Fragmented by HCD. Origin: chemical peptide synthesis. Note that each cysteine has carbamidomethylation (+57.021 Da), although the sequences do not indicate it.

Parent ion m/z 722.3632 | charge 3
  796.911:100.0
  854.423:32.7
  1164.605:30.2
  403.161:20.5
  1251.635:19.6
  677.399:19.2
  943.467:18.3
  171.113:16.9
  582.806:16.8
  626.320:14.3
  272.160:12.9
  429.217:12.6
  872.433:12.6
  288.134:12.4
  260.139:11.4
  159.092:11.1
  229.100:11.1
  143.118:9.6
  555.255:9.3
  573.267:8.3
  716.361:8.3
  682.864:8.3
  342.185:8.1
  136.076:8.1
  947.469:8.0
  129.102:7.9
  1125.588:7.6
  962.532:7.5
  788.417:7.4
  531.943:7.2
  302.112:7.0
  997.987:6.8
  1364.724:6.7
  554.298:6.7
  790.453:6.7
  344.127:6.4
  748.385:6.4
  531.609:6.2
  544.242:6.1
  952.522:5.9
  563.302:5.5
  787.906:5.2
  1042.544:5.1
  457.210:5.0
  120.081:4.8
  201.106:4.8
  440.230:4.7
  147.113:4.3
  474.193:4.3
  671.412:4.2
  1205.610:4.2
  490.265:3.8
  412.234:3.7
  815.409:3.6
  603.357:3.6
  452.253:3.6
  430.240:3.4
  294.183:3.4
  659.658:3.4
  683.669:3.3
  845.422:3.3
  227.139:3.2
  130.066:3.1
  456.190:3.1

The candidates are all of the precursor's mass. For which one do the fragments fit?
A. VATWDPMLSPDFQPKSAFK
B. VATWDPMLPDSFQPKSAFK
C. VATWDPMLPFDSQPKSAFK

The answer is A, VATWDPMLSPDFQPKSAFK. Matched b and y ions by option: 19 for A, 17 for B and 16 for C.

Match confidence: firm, 99%
Peaks accounted for: 147.113 [y1], 294.183 [y2], 452.253 [y4], 677.399 [y6], 952.522 [y8], 1164.605 [y10], 582.806 [y10^2+], 1251.635 [y11], 626.320 [y11^2+], 1364.724 [y12], 682.864 [y12^2+], 748.385 [y13^2+], 796.911 [y14^2+], 854.423 [y15^2+], 947.469 [y16^2+], 997.987 [y17^2+], 171.113 [b2], 272.160 [b3], 573.267 [b5], 129.102 [y1-18], 787.906 [y14-18^2+], 845.422 [y15-18^2+], 440.230 [b4-18], 555.255 [b5-18], 143.118 [a2], 716.361 [prec-18^3+], 201.106 [int PM-28], 229.100 [int PM], 260.139 [int TW-28], 288.134 [int TW], 302.112 [int WD], 342.185 [int PML], 344.127 [int DPM], 403.161 [int TWD], 429.217 [int PMLS], 457.210 [int DPML], 120.081 [F immonium], 159.092 [W immonium]